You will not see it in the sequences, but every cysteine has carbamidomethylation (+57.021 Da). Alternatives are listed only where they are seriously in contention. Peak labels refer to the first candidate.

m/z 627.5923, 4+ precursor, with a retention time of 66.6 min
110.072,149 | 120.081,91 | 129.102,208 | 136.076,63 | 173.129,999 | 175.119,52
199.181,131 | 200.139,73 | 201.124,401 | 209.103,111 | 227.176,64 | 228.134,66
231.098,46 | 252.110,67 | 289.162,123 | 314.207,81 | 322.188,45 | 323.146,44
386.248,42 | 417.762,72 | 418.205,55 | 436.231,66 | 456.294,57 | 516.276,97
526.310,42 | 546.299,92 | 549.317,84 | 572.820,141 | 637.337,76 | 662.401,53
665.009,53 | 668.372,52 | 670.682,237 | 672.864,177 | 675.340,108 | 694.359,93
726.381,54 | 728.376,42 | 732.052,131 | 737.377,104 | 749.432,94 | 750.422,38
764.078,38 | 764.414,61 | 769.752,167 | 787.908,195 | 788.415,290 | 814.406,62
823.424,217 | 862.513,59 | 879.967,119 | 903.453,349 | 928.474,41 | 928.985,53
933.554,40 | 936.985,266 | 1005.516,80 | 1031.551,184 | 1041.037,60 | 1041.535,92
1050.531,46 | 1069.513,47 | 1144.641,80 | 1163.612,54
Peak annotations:
- y1, 175.12
- y2, 289.16
- y3, 418.21
- y4, 546.30
- y5, 675.34
- y7, 903.45
- y8, 1031.55
- y8++, 516.28
- y9, 1144.64
- y9++, 572.82
- y10++, 637.34
- y11++, 672.86
- y12++, 737.38
- y13++, 787.91
- y14++, 823.42
- y15++, 879.97
- y16++, 936.99
- y17++, 1005.52
- y17+++, 670.68
- y18++, 1041.04
- y18+++, 694.36
- y19+++, 732.05
- y20+++, 769.75
- b2, 201.12
- b3, 314.21
- b7, 749.43
- b8, 862.51
- b9, 933.55
- y12-H2O++, 728.38
- y16-NH3++, 928.47
- a2, 173.13
- int LI-CO, 199.18
- int NI-CO, 200.14
- int AH, 209.10
- int LI, 227.18
- int NI, 228.13
- int TE, 231.10
- int HN, 252.11
- int LAH, 322.19
- int AHN, 323.15
- int LAHN, 436.23
- H immonium, 110.07
- y13++ 13C, 788.42
- y16-NH3++ 13C, 928.99
- y18++ 13C, 1041.54
Leading candidate: SLILAHNIATEAELKDIEKENR, 99%
Modifications: none | Calculated monoisotopic mass: 2506.3391 Da | Explained intensity: 84% | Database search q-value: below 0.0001 | Precursor neutral mass: 2506.340 Da | Stretches of unproven order: S1-L2, D16-I17

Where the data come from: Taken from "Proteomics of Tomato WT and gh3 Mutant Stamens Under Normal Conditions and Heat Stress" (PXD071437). The sample was taken from Solanum lycopersicum. Sample conditions: strain: Micro-Tom; material: stamens from 10 mm floral buds. The proteins underwent trypsin digestion. The data come from Q Exactive.